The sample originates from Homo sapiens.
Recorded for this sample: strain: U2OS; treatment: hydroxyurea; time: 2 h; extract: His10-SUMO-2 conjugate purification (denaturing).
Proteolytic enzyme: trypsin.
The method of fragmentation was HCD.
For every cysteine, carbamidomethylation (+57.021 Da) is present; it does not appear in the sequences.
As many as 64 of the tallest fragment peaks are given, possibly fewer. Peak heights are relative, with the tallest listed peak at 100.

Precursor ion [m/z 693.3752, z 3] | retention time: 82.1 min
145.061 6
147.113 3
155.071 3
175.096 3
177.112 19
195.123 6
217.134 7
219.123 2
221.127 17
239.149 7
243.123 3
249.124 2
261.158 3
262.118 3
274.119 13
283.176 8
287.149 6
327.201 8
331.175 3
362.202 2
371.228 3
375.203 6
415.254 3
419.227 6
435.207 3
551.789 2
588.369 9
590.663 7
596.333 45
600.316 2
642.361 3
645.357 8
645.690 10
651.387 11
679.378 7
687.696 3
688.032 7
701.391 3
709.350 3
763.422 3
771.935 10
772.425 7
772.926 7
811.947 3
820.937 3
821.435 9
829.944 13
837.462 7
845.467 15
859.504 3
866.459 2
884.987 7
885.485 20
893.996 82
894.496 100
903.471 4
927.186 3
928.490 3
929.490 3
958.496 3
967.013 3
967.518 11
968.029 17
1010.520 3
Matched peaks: 894.50 [y15++ isotope], 894.00 [y15++], 596.33 [y15+++], 885.49 [y15-NH3++], 845.47 [y14++], 274.12 [b2-H2O], 967.52 [y16++], 645.69 [y16+++ isotope], 771.94 [y13++], 588.37 [y5], 645.36 [y16+++], 884.99 [y15-H2O++], 688.03 [precursor-NH3+++ isotope], 145.06 [b1], 763.42 [y13-NH3++], 147.11 [y1], 687.70 [precursor-NH3+++], 859.50 [y7], 261.16 [y2], 642.36 [y11-NH3++], 362.20 [y3]
Sequence: (carb)-TFPFLEGLRDRDLITNK (prob. 99%)
Calculated monoisotopic mass: 2077.0956 Da
Precursor mass error: +3.9 ppm
Share of listed intensity explained: 60%
Cleavages seen: 9 of 16
Source protein: Nuclear autoantigen Sp-100 (SP100, P23497)
Measured neutral mass: 2077.104 Da